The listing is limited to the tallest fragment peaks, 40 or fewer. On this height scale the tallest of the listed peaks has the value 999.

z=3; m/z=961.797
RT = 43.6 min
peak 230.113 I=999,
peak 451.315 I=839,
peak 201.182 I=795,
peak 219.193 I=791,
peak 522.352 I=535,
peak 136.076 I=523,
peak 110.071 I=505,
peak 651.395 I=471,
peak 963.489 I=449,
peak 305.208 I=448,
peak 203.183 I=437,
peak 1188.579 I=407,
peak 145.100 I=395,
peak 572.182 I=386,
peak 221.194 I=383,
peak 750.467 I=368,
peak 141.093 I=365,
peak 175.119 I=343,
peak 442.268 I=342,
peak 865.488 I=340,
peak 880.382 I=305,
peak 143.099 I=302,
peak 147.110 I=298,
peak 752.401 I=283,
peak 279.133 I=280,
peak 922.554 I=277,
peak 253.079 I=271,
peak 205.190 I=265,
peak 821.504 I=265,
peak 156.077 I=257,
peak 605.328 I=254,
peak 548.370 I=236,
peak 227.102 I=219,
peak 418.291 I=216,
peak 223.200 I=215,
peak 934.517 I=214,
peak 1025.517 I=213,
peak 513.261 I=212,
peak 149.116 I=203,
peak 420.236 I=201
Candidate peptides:
#1 [+304.2054]-HYFIC[+57.0215]YPEDDDAMTAVEAK[+304.2054]: 99%
Modified residues: an iTRAQ 8-plex tag on the N-terminus, carbamidomethylation on C5 and an iTRAQ 8-plex tag on K19
Molecular formula: C114[13C]14H191N29[15N]2O40S2
Theoretical neutral mass: 2882.3716 Da
Intensity explained: 45%
Bonds covered: 13 of 18
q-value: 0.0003
From protein: Uncharacterized protein (C7M84_010485, A0A3R7QLG3)
Stretches of unproven order: P7-D11, A12-M13
Peak annotations: 110.071 [immonium H], 136.076 [immonium Y], 227.102 [internal PE], 442.268 [b1], 451.315 [y1], 513.261 [b5²⁺], 522.352 [y2], 572.182 [internal PEDDD], 605.328 [b2], 651.395 [y3], 750.467 [y4], 752.401 [b3], 821.504 [y5], 865.488 [b4], 880.382 [b11²⁺], 922.554 [y6], 1025.517 [b5], 1188.579 [b6]

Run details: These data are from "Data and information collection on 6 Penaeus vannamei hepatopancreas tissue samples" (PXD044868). Taxonomy: Penaeus vannamei. Sample conditions: material: hepatopancreas; treatment: white spot syndrome virus infection; time: 12 h post infection. Protease: trypsin. Analysis was carried out on Q Exactive HF.